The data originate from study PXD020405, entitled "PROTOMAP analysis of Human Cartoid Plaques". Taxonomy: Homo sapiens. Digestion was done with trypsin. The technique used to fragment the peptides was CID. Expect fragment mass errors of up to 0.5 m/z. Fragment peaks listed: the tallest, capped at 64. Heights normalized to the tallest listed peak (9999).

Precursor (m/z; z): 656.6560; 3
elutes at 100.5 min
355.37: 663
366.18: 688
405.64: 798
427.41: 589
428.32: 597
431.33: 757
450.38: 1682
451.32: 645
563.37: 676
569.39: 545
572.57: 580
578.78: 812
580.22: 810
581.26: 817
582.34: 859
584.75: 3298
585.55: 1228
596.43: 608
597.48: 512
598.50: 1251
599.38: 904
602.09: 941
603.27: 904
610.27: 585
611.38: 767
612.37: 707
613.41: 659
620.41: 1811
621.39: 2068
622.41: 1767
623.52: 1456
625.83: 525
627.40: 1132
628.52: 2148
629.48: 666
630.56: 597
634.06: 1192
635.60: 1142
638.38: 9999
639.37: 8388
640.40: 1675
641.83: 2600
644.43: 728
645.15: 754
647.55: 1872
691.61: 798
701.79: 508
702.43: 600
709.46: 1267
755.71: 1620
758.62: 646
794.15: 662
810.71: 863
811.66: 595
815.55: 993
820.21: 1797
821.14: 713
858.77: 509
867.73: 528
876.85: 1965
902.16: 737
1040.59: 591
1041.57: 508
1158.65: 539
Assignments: y3 +FRK = 450.38; y6 +SGD = 709.46; y6^2 = 355.37; y9 +S(+27.99)DT = 1040.59; y11^2 +II = 634.06; y13^2 +KD = 755.71; y14^2 +E = 820.21; y15^2 +L = 876.85; y15^3 = 584.75; b7 = 815.55; b10 +IS(+27.99)D = 1158.65; b10^2 = 580.22; b5-H2O = 569.39; b11-H2O^2 = 621.39; y3 M+1 = 451.32
Interpretation: TDLEKDIIS(+27.99)DTSGDFRK
Chance of being right: 85%
Alternatives: something unlisted (prob. 15%)
Modified residues: formylation on S9
Mass error: -1.1 ppm
Explained intensity: 24%
Bond coverage: 9 of 16
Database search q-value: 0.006
Neutral mass: 1966.946 Da